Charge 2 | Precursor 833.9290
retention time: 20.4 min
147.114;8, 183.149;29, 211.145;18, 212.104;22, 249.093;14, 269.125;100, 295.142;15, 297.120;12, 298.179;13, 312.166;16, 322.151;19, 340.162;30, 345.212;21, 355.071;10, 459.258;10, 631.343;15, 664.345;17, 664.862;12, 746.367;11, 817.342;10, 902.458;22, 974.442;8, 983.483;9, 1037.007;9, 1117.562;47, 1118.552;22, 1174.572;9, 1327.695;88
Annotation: [(147.114, "y1 +K"), (345.212, "y3 +PT"), (459.258, "y4 +N"), (631.343, "y6 +TA"), (746.367, "y7 +D"), (902.458, "y9 +GV"), (1117.562, "y11 +SQ"), (1327.695, "y13 +PI"), (664.345, "y13++"), (212.104, "b2 +[Delta:H(2)C(2)]-AN"), (269.125, "b3 +G"), (340.162, "b4 +A"), (322.151, "b4-H2O"), (312.166, "a4"), (183.149, "int(PI-CO)"), (211.145, "int(PI)"), (298.179, "int(PIS)")]
Hits:
1. [Delta:H(2)C(2)]-ANGAPISQGVDTANPTK, 85%
2. anything else, 15%
Calculated monoisotopic mass: 1665.8322 Da
Mass error: +6.7 ppm
Share of listed intensity explained: 79%
Bonds covered: 10 of 16
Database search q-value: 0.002
Measured neutral mass: 1665.843 Da
Order not fixed by the main ion series: A1-N2, P5-I6, S7-Q8, G9-V10, T12-A13, P15-T16

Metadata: Taxonomy: Homo sapiens. Conditions of this sample: strain: A375; material: cell lysate; genotype: empty vector; extract: anti-Flag immunoprecipitation. The peptides come from proteins digested with trypsin. Spectra were recorded on LTQ Orbitrap using HCD fragmentation.